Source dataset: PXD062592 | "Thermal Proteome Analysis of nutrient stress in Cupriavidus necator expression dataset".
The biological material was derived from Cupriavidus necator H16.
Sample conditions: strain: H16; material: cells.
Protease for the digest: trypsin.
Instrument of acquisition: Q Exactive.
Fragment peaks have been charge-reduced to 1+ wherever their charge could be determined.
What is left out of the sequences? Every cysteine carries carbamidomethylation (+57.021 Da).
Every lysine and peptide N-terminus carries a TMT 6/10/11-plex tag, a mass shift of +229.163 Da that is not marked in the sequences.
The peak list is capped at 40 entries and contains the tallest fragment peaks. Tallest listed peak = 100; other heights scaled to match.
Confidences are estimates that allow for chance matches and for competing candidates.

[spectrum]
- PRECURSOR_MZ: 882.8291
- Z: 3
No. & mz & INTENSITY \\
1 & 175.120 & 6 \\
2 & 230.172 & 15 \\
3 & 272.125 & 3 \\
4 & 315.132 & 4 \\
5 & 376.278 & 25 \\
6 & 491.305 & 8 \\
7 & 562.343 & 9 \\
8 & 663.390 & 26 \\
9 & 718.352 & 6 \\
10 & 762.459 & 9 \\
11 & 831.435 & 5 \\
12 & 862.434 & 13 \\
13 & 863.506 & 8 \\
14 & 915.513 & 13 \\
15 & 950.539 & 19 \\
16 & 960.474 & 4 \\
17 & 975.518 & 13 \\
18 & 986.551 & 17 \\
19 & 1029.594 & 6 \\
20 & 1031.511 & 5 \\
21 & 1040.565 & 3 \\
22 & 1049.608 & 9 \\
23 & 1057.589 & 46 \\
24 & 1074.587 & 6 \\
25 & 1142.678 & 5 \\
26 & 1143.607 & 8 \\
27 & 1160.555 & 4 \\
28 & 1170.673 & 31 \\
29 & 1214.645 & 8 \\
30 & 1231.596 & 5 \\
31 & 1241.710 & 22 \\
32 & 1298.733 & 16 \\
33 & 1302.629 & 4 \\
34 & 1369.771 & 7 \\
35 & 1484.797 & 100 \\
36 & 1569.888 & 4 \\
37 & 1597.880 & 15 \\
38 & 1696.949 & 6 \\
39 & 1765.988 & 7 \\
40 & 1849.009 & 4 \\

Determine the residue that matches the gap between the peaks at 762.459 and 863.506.
The gap equals 101.047 and corresponds to threonine (T), which has a residue mass of 101.048.

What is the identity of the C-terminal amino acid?
Lysine [K].

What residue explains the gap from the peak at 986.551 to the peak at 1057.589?
For a gap of 71.038, the match is alanine (A), with residue mass 71.037.

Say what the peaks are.
376.278 is y1 +K, 491.305 is y2 +D, 562.343 is y3 +A, 663.390 is y4 +T, 762.459 is y5 +V, 863.506 is y6 +T, 950.539 is y7 +S, 1049.608 is y8 +V, 915.513 is b6, 986.551 is b7 +A, 1057.589 is b8 +A, 1170.673 is b9 +L, 1241.710 is b10 +A, 1298.733 is b11 +G, 1369.771 is b12 +A, 1484.797 is b13 +D, 1597.880 is b14 +I, 1696.949 is b15 +V, 1040.565 is b8-NH3, 1765.988 is b16-H2O, 1029.594 is a8, 1142.678 is a9, 1569.888 is a14, 272.125 is EAA internal, 315.132 is AGAD internal, 230.172 is whole tag

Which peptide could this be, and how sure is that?
RAESIEAALAGADIVSTVTADK [99%]

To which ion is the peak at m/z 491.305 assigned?
That's y2 at m/z 491.305, in other words the last 2 residues (DK), charge 1+.

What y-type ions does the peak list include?
y1, y2, y3, y4, y5, y6, y7 and y8.